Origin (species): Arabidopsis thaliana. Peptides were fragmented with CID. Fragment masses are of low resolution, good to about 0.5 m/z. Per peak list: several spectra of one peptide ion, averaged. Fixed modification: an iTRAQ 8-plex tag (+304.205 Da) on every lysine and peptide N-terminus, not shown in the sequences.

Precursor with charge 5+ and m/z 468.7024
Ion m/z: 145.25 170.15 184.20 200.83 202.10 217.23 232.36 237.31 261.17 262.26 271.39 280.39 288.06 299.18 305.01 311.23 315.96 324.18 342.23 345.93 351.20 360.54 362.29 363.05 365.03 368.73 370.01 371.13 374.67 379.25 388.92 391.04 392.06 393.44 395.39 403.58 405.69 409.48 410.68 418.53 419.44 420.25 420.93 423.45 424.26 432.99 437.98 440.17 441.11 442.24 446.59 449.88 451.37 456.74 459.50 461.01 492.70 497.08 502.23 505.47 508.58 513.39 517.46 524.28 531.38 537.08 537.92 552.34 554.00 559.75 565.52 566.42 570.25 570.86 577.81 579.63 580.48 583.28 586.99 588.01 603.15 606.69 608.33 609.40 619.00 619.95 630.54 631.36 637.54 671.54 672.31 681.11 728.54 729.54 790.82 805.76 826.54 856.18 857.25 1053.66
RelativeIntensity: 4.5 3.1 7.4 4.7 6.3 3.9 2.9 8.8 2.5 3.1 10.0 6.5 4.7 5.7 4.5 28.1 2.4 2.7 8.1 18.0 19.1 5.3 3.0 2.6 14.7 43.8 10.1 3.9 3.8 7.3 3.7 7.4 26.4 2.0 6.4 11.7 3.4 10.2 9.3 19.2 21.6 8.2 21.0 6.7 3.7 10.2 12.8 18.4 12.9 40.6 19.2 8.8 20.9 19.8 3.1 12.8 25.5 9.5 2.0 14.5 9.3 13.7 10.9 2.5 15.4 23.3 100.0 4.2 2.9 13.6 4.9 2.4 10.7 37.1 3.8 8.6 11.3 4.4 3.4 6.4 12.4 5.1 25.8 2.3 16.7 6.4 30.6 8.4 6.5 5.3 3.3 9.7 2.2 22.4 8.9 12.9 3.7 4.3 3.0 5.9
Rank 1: LVIVPPELAYGKK
Assignment confidence: very high, 99%
Backbone bonds with an ion: 8 of 12 | Species: Arabidopsis thaliana | Order taken from the database: P6-A9, Y10-G11
Peak identities: 537.92 y9+++, 442.24 y2++, 570.86 y10+++, 630.54 b3, 729.54 b4, 451.37 y1, 418.53 b1, 619.00 b9++, 505.47 y8+++, 517.46 b2, 631.36 b3 iso1, 826.54 b5